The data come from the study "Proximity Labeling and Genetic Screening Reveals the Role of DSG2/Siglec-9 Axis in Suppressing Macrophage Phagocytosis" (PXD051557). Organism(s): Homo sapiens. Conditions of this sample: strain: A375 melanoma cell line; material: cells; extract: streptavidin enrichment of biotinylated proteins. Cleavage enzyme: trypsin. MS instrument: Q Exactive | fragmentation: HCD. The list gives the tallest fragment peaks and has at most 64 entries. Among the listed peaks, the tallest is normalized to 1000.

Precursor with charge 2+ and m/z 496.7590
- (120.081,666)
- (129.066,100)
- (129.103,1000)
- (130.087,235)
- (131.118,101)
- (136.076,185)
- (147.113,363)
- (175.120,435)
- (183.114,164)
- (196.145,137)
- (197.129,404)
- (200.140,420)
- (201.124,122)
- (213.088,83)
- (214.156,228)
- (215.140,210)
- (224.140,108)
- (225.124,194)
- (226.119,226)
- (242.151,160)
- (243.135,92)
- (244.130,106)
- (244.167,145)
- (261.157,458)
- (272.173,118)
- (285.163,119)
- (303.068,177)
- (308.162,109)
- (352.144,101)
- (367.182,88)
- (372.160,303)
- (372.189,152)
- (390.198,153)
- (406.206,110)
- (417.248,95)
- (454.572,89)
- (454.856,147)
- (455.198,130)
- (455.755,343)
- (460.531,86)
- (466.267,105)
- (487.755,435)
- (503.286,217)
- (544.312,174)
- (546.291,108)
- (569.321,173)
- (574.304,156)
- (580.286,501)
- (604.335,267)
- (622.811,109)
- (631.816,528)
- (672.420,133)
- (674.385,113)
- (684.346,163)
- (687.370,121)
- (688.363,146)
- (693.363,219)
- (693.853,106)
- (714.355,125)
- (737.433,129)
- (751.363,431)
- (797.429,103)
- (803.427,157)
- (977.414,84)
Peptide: QLM[Oxidation]TLENK (99%)
Chemical formula: C41H73N11O15S
Error: +2.6 ppm
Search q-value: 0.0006
Source protein: Serine/threonine-protein kinase TAO1 (TAOK1, Q7L7X3)
Protein positions: 477-484
Neutral mass: 991.503 Da
Stretches of unproven order: Q1-L2
Fragment matches:
y1: 147.113
y2: 261.157
y3: 390.198
y4: 503.286
y5: 604.335
y6: 751.363
b2: 242.151
y1-H2O: 129.103
y1-NH3: 130.087
y2-NH3: 244.130
y3-H2O: 372.189
y4-H2O++: 243.135
y6-CH4SO: 687.370
y6-H2O++: 367.182
b2-H2O: 224.140
b2-NH3: 225.124
b3-NH3: 372.160
b6-H2O: 714.355
a2: 214.156
prec-H2O++: 487.755